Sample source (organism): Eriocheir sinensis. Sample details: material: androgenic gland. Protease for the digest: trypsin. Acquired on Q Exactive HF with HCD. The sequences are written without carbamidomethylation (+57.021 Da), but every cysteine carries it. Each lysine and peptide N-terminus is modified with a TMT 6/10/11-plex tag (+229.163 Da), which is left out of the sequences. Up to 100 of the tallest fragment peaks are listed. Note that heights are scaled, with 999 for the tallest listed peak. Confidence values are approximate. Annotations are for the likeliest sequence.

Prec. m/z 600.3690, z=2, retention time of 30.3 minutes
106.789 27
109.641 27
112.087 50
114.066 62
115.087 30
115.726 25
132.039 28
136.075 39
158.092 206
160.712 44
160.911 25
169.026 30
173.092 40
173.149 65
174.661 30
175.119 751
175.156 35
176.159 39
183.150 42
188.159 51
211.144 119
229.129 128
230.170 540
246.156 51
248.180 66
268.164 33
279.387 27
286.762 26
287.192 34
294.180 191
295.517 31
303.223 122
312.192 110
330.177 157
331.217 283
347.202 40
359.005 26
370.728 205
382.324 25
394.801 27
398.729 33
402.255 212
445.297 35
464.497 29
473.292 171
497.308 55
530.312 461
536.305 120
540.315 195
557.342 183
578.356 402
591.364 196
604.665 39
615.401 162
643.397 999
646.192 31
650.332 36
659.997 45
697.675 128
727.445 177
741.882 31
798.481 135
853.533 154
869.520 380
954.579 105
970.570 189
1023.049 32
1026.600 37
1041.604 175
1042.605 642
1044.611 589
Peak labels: immonium R-NH3 112.087 | y1-NH3 158.092 | internal TA 173.092 | y1 175.119 | internal LP-CO 183.150 | internal LP 211.144 | y2-NH3 229.129 | tag ion 230.170 | y2 246.156 | internal GLP 268.164 | internal PLT-H2O 294.180 | a1 303.223 | internal PLT 312.192 | y3-NH3 330.177 | b1 331.217 | y3 347.202 | b2 402.255 | a3 445.297 | b3 473.292 | b4 530.312 | y5-NH3 540.315 | y5 557.342 | precursor-H2O++ 591.364 | a5 615.401 | b5 643.397 | y7 727.445 | y8 798.481 | b7 853.533 | y9 869.520 | b8 954.579
Possible peptides: {"TAAGLPLTAR": 0.99}
Mods: only the fixed ones
Formula: C50[13C]4H95N14[15N]O15
Monoisotopic mass: 1198.7237 Da
Backbone bonds with an ion: 8 of 9
Residues whose order the peaks leave open: P6-L7